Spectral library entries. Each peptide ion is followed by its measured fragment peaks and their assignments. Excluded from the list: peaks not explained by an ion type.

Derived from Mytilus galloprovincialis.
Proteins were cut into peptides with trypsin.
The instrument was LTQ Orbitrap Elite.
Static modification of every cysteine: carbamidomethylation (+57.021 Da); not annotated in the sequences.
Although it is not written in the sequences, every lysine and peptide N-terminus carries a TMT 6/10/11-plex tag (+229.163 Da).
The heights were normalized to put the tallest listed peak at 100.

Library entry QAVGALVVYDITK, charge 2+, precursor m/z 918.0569
136.076 (int. 7) "imm(Y)"
228.135 (int. 7) "int AVG"
230.170 (int. 100) "tag ion"
242.149 (int. 6) "int GAL"
330.234 (int. 29) "a1"
341.219 (int. 9) "int VGAL"
358.229 (int. 45) "b1"
376.275 (int. 20) "y1"
378.166 (int. 5) "int VYD"
401.271 (int. 15) "a2"
429.266 (int. 48) "b2"
477.323 (int. 21) "y2"
500.338 (int. 7) "a3"
528.334 (int. 17) "b3"
585.356 (int. 27) "b4"
590.407 (int. 27) "y3"
628.396 (int. 10) "a5"
656.393 (int. 54) "b5"
705.433 (int. 9) "y4"
769.478 (int. 39) "b6"
868.542 (int. 16) "b7"
967.563 (int. 8) "y6"
Confidence: 99%

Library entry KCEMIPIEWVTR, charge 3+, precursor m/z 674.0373
158.091 (int. 8) "y1-17"
175.118 (int. 39) "y1"
230.169 (int. 100) "tag ion"
259.139 (int. 21) "y2-17"
340.184 (int. 28) "int PIE"
526.260 (int. 12) "int PIEW"
560.813 (int. 23) "b5^2+"
561.311 (int. 42) "y4"
587.424 (int. 6) "b1"
625.328 (int. 6) "int PIEWV"
690.350 (int. 16) "y5"
803.436 (int. 19) "y6"
848.501 (int. 55) "a3"
876.499 (int. 72) "b3"
883.456 (int. 6) "y7-17"
900.488 (int. 93) "y7"
979.536 (int. 61) "a4"
1007.535 (int. 68) "b4"
1013.569 (int. 13) "y8"
1120.617 (int. 17) "b5"
1144.613 (int. 11) "y9"
1433.681 (int. 12) "y11"
Confidence: 99%